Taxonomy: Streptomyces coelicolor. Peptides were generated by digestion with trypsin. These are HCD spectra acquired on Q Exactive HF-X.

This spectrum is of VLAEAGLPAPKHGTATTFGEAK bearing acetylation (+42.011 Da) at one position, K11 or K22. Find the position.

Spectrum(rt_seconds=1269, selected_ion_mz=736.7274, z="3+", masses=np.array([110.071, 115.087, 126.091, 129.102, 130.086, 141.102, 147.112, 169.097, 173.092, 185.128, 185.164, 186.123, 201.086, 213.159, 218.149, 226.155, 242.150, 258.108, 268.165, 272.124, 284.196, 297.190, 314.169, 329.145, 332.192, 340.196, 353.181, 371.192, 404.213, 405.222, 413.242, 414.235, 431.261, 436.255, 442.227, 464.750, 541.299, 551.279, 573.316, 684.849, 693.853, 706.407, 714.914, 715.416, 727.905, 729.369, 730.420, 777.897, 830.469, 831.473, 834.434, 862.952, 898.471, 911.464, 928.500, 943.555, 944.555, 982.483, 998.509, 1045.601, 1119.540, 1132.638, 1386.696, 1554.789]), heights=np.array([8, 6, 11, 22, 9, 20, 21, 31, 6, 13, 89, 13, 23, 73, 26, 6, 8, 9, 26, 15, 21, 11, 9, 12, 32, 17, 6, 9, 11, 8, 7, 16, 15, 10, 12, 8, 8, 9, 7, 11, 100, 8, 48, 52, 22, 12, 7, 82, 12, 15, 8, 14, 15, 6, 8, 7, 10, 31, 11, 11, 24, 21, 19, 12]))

Evidence: y2 at 218.149, y10 at 982.483 and y11 at 1119.540. Fits K11. Does not fit K22. Site assignment: K11 (VLAEAGLPAPK[+42.0106]HGTATTFGEAK).

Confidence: near certain
Ions assigned:
110.071  H immonium
126.091  K(ac)-NH3 immonium
129.102  y1-H2O
130.086  y1-NH3
141.102  internal PA-CO
147.112  y1
169.097  internal PA
173.092  internal TA
185.128  internal LA
185.164  a2
201.086  internal AE
213.159  b2
218.149  y2
242.150  internal AGL
258.108  internal EAG
268.165  internal PK[+42.0106]
272.124  internal AEA
284.196  b3
314.169  internal LAE
329.145  internal AEAG
371.192  internal EAGL
404.213  y4
405.222  internal PK[+42.0106]H
413.242  b4
436.255  internal PAPK[+42.0106]
541.299  b6
551.279  y5
573.316  internal PAPK[+42.0106]H
684.849  y13-H2O++
693.853  y13++
729.369  y14++
777.897  y15++
834.434  y16++
862.952  y17++
898.471  y18++
982.483  y10
998.509  y20++
1119.540  y11
1386.696  y13
1554.789  y15